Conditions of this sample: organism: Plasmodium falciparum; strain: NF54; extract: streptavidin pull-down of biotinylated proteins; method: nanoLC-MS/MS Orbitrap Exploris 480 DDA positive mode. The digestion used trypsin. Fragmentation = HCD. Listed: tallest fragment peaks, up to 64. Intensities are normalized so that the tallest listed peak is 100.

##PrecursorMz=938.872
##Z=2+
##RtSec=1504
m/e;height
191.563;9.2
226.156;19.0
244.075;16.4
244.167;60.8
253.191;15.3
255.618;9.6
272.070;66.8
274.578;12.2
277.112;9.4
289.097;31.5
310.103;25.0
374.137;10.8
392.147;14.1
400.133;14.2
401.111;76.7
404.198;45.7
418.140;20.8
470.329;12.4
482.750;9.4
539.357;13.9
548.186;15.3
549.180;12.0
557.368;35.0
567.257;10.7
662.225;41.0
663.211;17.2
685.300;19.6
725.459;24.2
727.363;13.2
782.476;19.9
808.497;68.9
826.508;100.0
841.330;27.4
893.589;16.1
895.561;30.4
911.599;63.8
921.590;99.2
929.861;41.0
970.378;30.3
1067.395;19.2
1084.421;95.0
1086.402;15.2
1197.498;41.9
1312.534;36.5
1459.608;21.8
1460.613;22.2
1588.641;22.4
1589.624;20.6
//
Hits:
#1 QC(+57.02)EFDINEC(+57.02)NYC(+57.02)PK: confident
Molecular formula: C77H113N21O28S3 | Calculated monoisotopic mass: 1875.7226 Da | Cleavages seen: 10 of 13 | Observed mass: 1875.729 Da | Order not fixed by the main ion series: Q1-C2, C9-N10, P13-K14
Matched peaks: 244.167: y2+, 404.198: y3+, 567.257: y4+, 841.330: y6+, 970.378: y7+, 1084.421: y8+, 1197.498: y9+, 1312.534: y10+, 1459.608: y11+, 1588.641: y12+, 289.097: b2+, 418.140: b3+, 226.156: y2-H2O+, 1067.395: y8-NH3+, 272.070: b2-NH3+, 400.133: b3-H2O+, 401.111: b3-NH3+, 548.186: b4-NH3+, 662.225: b5-H2O+, 663.211: b5-NH3+, 929.861: parent-H2O++, 374.137: int. EFD-H2O, 392.147: int. EFD, 1460.613: y11+ isotope